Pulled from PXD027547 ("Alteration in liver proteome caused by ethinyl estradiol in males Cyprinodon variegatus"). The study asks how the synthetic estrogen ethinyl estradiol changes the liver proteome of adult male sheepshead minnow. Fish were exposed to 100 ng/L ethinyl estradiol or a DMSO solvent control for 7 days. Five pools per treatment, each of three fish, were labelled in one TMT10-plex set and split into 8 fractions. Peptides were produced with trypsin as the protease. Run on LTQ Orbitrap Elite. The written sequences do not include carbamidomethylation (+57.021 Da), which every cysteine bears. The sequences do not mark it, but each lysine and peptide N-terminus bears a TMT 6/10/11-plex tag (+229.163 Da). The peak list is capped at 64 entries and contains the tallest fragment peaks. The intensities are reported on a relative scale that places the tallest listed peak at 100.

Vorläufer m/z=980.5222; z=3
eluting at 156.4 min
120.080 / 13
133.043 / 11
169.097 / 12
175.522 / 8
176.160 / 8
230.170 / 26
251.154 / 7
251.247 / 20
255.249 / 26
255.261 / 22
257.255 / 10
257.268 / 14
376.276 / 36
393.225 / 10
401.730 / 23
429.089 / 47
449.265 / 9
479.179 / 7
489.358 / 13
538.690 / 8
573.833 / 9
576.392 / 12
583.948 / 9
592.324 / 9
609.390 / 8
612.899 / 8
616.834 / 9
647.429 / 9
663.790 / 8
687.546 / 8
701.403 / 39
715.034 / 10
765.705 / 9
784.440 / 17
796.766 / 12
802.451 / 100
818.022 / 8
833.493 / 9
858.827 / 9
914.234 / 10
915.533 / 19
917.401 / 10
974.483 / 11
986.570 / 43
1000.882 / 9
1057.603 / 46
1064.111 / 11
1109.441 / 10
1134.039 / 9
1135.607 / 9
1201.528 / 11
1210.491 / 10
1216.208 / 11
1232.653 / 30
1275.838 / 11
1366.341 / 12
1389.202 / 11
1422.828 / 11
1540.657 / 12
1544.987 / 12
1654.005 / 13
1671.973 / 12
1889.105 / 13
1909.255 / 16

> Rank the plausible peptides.
#1 LATGETIAAFCLTEPASGSDAASIK (confidence 99%)

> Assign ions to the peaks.
- immonium F, 120.08
- immonium C(cam), 133.04
- internal PA, 169.10
- cleaved tag, 230.17
- y1, 376.28
- y2, 489.36
- y3, 576.39
- y11(2+), 616.83
- y4, 647.43
- b5, 701.40
- b6-H2O, 784.44
- b6, 802.45
- y6, 833.49
- b7, 915.53
- b8, 986.57
- b9, 1057.60
- y10, 1135.61
- y11, 1232.65

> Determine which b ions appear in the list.
b5, b6, b7, b8 and b9.

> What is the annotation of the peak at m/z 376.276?
m/z 376.276 represents y1, namely the last residue (K), charge 1+.